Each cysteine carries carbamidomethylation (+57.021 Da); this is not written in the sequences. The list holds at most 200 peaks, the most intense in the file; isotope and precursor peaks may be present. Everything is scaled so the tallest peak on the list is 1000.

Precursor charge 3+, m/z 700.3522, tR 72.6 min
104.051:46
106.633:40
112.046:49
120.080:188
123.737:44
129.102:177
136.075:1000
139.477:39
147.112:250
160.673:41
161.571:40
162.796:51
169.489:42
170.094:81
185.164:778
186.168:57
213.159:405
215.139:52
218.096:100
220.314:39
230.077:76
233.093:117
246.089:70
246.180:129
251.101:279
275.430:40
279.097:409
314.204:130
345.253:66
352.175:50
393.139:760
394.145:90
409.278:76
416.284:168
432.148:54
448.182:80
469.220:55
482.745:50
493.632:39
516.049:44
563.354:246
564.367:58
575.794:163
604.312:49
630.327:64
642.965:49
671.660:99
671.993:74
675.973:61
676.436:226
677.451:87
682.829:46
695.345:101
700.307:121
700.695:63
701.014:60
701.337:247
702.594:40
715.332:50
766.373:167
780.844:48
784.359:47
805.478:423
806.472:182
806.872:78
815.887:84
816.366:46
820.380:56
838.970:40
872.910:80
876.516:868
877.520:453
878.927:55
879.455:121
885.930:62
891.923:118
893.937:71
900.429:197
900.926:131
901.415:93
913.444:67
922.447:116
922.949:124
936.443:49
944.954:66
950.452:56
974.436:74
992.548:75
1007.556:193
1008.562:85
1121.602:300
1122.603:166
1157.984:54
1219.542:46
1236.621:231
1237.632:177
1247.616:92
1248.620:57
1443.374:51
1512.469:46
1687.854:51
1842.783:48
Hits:
1. REREKYDNMAELFAVVK isolated at M+1 (0.35)
2. REREKYDN[Deamidated]MAELFAVVK (0.30)
3. R[Deamidated]EREKYDNMAELFAVVK (0.20)
4. something unlisted (0.15)
Precursor neutral mass: 2098.035 Da (M+1 peak)
Interpreted peaks (best match): 136.075 -> imm. Y | 876.516 -> y8 | 393.139 -> internal-YDN | 877.520 -> y8 isotope | 805.478 -> y7 | 1121.602 -> y10 | 147.112 -> y1 | 563.354 -> y5 | 1236.621 -> y11 | 676.436 -> y6 | 1007.556 -> y9 | 120.080 -> imm. F | 1237.632 -> y11 isotope | 129.102 -> y1-H2O | 416.284 -> y4 | 1122.603 -> y10 isotope | 246.180 -> y2 | 394.145 -> internal-YDN isotope | 1008.562 -> y9 isotope | 104.051 -> imm. M

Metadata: The sample was prepared from Homo sapiens. Fragmented by HCD.